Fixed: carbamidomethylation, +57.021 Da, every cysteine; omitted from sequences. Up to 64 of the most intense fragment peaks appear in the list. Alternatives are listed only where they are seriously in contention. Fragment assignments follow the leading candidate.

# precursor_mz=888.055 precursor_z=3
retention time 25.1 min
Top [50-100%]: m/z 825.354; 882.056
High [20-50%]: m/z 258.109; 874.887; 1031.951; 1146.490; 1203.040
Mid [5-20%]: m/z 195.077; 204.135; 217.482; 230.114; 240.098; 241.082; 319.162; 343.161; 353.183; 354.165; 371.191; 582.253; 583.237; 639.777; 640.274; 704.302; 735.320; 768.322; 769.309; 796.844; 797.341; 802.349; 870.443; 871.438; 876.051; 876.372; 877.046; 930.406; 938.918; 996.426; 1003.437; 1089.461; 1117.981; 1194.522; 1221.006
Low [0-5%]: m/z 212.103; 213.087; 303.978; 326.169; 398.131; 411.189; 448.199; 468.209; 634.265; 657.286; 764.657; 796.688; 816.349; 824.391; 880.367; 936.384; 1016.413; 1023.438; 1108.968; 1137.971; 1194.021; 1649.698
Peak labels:
y2	204.135
a2	230.114
b2-H2O	240.098
b2-NH3	241.082
b2	258.109
y3	319.162
int. LGGD	343.161
b3-H2O	353.183
b3-NH3	354.165
b3	371.191
b4-NH3	411.189
y4	448.199
b5-NH3	468.209
b6-H2O	582.253
b6-NH3	583.237
y6	634.265
y12++	639.777
y12++ 13C	640.274
b7	657.286
y13++	704.302
y7	735.320
y23+++	764.657
b8-NH3	769.309
y15++	796.844
y15++ 13C	797.341
y24+++	802.349
y16-H2O++	816.349
y16++	825.354
y17++	874.887
p-H2O+++	882.056
y18-NH3++	930.406
y9	936.384
y18++	938.918
b10-NH3	996.426
y19++	1003.437
y20-NH3++	1023.438
y20++	1031.951
y21++	1089.461
y22-H2O++	1108.968
y22++	1117.981
y23-NH3++	1137.971
y23++	1146.490
y24-H2O++	1194.021
y24-NH3++	1194.522
y24++	1203.040
b24-H2O++	1221.006
y16	1649.698
Possible peptides:
* QELGGDGEQVGGQEGRESNTGEEDGK - very high, 99%
Theoretical neutral mass: 2661.1386 Da
Intensity explained: 85%
Bonds covered: 18 of 25
Neutral mass: 2661.143 Da
Order not fixed by the main ion series: Q1-E2, G12-Q13, G15-E17, S18-N19, G21-E22, G25-K26

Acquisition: Taxon: Bos taurus. Protease for the digest: trypsin. These are HCD spectra acquired on Q Exactive.